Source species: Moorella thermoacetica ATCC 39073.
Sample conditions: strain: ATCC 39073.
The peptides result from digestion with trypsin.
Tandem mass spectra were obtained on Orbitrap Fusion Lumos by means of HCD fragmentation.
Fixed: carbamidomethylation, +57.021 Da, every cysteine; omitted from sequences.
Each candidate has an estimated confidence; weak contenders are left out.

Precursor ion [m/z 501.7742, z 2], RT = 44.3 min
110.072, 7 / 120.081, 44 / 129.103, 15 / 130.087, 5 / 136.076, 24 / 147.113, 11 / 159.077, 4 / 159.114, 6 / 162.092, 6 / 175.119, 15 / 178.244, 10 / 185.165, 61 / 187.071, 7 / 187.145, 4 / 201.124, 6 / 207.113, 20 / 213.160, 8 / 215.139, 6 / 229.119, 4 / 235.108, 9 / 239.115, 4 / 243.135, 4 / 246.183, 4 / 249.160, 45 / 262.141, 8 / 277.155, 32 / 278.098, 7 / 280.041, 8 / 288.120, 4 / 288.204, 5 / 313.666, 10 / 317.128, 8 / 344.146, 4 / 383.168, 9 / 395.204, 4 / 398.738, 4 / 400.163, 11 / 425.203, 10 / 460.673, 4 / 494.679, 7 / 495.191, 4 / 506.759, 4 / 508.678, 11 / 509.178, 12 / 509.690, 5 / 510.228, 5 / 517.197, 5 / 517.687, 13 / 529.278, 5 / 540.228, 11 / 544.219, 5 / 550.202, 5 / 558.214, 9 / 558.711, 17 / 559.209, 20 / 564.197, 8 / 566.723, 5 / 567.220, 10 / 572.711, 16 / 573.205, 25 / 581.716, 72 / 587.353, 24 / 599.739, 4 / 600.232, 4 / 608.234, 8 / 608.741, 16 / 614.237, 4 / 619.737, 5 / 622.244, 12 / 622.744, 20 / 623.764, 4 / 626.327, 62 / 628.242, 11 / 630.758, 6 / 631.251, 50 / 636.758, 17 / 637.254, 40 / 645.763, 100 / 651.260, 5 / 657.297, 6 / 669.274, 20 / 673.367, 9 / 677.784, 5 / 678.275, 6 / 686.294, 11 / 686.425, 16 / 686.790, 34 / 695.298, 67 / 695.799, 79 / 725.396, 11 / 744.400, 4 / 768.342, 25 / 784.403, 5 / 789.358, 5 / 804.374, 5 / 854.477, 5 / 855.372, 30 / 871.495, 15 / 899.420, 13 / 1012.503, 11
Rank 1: MGQVGEILR
Assignment confidence: probable
Matched intensity: 6%; Cleavages seen: 5 of 8; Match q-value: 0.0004; Precursor neutral mass: 1001.534 Da
Interpreted peaks: {"175.119": "y1 +R", "288.204": "y2 +L", "587.353": "y5 +GEI", "686.425": "y6 +V", "871.495": "y8 +GQ", "317.128": "b3 +MGQ", "398.738": "y7-H2O++", "854.477": "y8-NH3"}